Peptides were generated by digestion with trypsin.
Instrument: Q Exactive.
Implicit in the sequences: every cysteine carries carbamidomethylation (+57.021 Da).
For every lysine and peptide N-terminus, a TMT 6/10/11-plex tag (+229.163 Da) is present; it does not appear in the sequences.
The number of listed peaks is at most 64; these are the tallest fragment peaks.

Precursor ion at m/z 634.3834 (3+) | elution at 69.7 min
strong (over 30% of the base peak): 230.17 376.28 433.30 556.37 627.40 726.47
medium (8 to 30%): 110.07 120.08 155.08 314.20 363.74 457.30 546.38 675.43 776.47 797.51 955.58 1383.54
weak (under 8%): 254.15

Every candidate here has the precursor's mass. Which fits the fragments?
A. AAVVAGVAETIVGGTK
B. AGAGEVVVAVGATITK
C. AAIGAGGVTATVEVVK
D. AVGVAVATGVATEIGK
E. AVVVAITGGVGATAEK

AVGVAVATGVATEIGK, choice D.

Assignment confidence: 99%
Identified fragments: cleaved tag (230.17), y(1) (376.28), y(2) (433.30), b(3) (457.30), y(3) (546.38), b(4) (556.37), b(5) (627.40), y(4) (675.43), b(6) (726.47), y(5) (776.47), b(7) (797.51), b(9) (955.58)